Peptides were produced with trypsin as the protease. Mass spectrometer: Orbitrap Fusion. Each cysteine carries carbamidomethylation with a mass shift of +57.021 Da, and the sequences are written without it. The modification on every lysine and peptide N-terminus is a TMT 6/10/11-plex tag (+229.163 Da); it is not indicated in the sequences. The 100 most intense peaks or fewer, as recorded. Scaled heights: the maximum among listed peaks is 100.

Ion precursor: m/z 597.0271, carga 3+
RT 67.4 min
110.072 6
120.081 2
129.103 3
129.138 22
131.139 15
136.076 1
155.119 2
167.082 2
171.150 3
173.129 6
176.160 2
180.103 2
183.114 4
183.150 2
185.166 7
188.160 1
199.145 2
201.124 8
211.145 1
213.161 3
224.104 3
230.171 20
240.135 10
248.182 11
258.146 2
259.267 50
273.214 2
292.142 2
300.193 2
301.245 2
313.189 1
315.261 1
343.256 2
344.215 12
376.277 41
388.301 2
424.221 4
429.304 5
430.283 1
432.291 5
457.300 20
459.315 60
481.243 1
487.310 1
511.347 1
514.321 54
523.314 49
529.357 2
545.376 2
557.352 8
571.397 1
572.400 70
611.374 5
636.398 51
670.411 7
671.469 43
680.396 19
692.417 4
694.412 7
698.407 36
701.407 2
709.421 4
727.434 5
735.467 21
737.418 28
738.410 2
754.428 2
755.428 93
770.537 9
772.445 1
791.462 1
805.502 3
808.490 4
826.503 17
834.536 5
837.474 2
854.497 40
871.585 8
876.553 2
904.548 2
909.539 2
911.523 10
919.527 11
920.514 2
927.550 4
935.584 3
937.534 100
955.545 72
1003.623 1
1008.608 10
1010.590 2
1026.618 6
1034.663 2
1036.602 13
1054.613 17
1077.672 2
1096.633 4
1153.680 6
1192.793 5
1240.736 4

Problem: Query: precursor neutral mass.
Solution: The m/z less the proton mass (1.00728), all multiplied by 3, is 1788.059 Da.

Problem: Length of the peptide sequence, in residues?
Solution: Residue count: 13.

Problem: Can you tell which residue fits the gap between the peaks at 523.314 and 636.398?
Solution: Gap: 113.084 | Match: leucine or isoleucine (L/I) | Residue mass: 113.084

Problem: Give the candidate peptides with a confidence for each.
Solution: NLGPSGVTVVIM[+15.9949]K, very strong

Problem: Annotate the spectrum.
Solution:
y1 +K	376.277
y2 +M[+15.9949]	523.314
y3 +I	636.398
y4 +V	735.467
y5 +V	834.536
y6 +T	935.584
b1 +N	344.215
b2 +L	457.300
b3 +G	514.321
b4 +P	611.374
b5 +S	698.407
b6 +G	755.428
b7 +V	854.497
b8 +T	955.545
b9 +V	1054.613
b10 +V	1153.680
y2-CH4SO	459.315
y3-CH4SO	572.400
y4-CH4SO	671.469
y5-CH4SO	770.537
y6-CH4SO	871.585
b5-H2O	680.396
b6-H2O	737.418
b7-NH3	837.474
b8-H2O	937.534
b9-H2O	1036.602
a2	429.304
a5	670.411
a6	727.434
a7	826.503
a8	927.550
a9	1026.618
internal VV-CO	171.150
internal VT-CO	173.129
internal VT-H2O	183.114
internal VI-CO	185.166
internal VV	199.145
internal VT	201.124
internal VI	213.161
internal GVT-H2O	240.135
internal GVT	258.146
internal VTV	300.193
tag ion	230.171
reporter	129.138
reporter	131.139

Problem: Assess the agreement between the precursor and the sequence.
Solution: The theoretical value, m/z 597.0268, yields a relative error of +0.5 ppm.